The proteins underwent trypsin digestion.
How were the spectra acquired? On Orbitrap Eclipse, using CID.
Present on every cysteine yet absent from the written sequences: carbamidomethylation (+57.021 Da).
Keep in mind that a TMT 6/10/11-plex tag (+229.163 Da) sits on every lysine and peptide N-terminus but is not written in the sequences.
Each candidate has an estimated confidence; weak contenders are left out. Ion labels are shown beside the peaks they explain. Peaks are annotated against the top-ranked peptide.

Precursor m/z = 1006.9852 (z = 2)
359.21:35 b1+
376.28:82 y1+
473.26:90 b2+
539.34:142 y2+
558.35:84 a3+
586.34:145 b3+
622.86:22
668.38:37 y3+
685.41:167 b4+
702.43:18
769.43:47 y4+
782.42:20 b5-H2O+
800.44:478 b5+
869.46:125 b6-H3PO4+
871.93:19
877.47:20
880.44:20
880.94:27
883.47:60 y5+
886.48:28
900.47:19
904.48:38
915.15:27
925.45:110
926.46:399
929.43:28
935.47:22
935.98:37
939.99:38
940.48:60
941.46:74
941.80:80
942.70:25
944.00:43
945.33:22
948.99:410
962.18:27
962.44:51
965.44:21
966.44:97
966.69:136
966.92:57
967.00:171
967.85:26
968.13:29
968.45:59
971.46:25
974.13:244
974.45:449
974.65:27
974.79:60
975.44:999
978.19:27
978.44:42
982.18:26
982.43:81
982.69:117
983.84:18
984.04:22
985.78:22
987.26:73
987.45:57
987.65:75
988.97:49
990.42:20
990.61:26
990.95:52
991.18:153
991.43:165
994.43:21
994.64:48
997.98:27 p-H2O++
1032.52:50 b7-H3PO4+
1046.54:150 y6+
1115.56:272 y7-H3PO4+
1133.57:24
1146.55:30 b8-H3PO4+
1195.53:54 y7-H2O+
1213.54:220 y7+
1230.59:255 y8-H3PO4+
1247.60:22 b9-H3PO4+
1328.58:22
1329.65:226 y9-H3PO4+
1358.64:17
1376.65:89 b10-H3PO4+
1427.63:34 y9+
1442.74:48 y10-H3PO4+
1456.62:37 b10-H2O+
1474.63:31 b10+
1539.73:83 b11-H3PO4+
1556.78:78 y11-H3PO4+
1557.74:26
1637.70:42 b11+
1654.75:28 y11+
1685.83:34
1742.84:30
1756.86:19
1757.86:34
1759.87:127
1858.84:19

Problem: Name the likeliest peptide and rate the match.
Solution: ENIVDS[Phospho]YNTEYK (confidence 99%)

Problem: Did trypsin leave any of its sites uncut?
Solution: No site was missed.

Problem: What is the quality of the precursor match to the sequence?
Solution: We calculate m/z 1006.9846, so the error is +0.6 ppm.

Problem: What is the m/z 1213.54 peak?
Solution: m/z 1213.54 = y7+; the last 7 residues (SYNTEYK), charge 1+.

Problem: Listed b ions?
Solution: b1, b2, b3, b4, b5, b10 and b11.